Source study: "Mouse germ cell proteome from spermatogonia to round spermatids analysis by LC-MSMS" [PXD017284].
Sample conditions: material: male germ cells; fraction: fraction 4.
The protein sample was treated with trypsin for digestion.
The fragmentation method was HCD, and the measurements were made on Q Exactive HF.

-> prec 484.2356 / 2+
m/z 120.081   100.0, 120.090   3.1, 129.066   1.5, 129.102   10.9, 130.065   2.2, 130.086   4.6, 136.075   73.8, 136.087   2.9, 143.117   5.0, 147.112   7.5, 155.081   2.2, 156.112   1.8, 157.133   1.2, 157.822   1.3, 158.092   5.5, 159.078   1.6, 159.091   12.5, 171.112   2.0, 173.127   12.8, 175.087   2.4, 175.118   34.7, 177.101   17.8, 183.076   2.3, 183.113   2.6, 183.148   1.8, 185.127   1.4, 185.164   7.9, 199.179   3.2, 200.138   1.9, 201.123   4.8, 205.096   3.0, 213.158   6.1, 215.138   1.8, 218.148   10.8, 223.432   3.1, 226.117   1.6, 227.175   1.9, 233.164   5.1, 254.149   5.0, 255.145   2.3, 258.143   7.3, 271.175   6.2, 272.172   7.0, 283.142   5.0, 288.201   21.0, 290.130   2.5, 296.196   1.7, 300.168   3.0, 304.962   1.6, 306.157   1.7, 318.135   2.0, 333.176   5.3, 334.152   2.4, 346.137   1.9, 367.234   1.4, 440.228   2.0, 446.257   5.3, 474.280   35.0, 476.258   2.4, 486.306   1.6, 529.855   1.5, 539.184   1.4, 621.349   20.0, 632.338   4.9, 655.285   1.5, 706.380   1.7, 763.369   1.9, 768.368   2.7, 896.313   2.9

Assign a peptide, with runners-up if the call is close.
{"GFMWLDAK": "99%"}

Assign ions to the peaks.
147.112 [y1 +K] | 218.148 [y2 +A] | 333.176 [y3 +D] | 446.257 [y4 +L] | 632.338 [y5 +W] | 763.369 [y6 +M] | 205.096 [b2 +GF] | 129.102 [y1-H2O] | 130.086 [y1-NH3] | 200.138 [y2-H2O] | 201.123 [y2-NH3] | 177.101 [a2] | 120.081 [immonium F] | 159.091 [immonium W]

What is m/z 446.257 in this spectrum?
At m/z 446.257: y4, corresponding to the last 4 residues (LDAK), charge 1+.

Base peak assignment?
It is immonium F at m/z 120.081: the immonium ion of phenylalanine.

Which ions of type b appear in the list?
b2.

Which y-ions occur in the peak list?
y1, y2, y3, y4, y5 and y6.